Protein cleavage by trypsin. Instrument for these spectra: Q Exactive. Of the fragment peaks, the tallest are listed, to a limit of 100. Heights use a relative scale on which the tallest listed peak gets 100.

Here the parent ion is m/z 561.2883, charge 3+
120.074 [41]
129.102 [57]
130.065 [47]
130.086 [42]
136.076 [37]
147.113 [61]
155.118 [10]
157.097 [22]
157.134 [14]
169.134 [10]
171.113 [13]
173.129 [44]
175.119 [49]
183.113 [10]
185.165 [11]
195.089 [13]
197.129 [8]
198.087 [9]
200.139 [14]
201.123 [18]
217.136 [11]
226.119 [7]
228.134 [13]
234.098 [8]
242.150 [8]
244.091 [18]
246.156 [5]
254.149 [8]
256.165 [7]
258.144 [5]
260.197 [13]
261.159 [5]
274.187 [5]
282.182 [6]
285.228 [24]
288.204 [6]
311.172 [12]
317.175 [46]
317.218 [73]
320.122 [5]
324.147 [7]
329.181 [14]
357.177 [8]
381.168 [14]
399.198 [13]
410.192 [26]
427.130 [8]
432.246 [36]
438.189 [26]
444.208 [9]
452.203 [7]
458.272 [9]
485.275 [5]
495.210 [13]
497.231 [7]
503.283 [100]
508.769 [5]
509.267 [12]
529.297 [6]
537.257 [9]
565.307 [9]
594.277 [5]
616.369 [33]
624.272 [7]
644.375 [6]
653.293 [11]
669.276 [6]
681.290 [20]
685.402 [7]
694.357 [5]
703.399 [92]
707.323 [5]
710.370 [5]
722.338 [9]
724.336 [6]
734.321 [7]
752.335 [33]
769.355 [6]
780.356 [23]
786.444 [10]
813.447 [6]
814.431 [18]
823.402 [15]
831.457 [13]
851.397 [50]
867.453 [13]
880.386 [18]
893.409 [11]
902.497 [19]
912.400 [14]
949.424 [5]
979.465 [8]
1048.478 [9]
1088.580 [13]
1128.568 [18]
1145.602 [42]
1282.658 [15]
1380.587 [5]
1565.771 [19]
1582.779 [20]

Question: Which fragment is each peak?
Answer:
ion	m/z
y5+	503.283
y7+	703.399
y3+	317.218
y1+	147.113
a2+	129.102
b8+	851.397
internal SI-CO	173.129
y1-NH3+	130.086
y11+	1145.602
y4+	432.246
y6+	616.369
internal GGWH	438.189
b7+	780.356
b2+	157.097
y15+	1582.779
y9+	902.497
y11-NH3+	1128.568
internal ADG	244.091
y8-NH3+	814.431
internal SI	201.123
a8+	823.402
y12+	1282.658
internal GWH	381.168
internal QSI	329.181
internal HG	195.089
y10+	1088.580
y8+	831.457
y2+	260.197
internal GI	171.113
internal QSI-H2O	311.172
a5+	509.267
internal SI-H2O	183.113
b5+	537.257
b10-H2O+	1048.478
internal IADG	357.177
internal WH	324.147
internal HGWA	452.203
y8-H2O+	813.447
b6+	594.277
y5-H2O+	485.275

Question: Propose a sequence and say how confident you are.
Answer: VGGWHGWAQSIADGIK
How sure: confident, 99%

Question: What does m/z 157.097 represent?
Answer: The ion at m/z 157.097 is b2+, corresponding to the first 2 residues (VG), charge 1+.

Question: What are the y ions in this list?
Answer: y1, y2, y3, y4, y5, y6, y7, y8, y9, y10, y11, y12 and y15.

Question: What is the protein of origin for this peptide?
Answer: NADH-quinone oxidoreductase subunit H (nuoH, A0A564ZF90), residues 61 to 76.

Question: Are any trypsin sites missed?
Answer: None were missed.